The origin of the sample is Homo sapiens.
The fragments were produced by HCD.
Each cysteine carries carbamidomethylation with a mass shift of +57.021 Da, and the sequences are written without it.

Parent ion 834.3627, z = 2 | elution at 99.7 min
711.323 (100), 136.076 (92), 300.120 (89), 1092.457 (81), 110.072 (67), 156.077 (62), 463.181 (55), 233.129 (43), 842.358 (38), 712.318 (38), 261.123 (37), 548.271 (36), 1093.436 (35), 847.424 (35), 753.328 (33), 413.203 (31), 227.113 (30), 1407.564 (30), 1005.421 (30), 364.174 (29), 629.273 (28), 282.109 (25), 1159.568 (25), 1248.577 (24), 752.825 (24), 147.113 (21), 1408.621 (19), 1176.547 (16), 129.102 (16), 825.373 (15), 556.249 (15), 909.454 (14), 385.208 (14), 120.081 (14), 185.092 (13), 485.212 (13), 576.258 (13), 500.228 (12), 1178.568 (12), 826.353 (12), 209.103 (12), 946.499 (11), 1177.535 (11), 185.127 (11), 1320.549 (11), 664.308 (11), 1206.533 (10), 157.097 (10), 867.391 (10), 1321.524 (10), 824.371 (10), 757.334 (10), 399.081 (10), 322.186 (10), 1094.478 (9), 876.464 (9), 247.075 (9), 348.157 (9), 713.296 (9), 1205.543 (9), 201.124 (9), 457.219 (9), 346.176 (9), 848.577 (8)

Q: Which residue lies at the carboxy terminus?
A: H = histidine.

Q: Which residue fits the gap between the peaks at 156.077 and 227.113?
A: The gap comes to 71.036. The residue that fits is alanine (A), residue mass 71.037.

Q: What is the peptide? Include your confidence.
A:
1. YPSDISYMPSYHAH - 99%

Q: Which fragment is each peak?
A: 156.08 = y1+ | 227.11 = y2+ | 364.17 = y3+ | 711.32 = y6+ | 842.36 = y7+ | 1005.42 = y8+ | 1092.46 = y9+ | 1205.54 = y10+ | 1320.55 = y11+ | 752.83 = y13++ | 261.12 = b2+ | 348.16 = b3+ | 463.18 = b4+ | 576.26 = b5+ | 826.35 = b7+ | 209.10 = y2-H2O+ | 233.13 = a2+ | 548.27 = a5+ | 157.10 = internal PS-CO | 185.09 = internal PS | 201.12 = internal IS | 282.11 = internal PSD-H2O | 300.12 = internal PSD | 413.20 = internal PSDI | 485.21 = internal PSYH | 556.25 = internal PSYHA | 110.07 = immonium H | 136.08 = immonium Y | 753.33 = y13++ M+1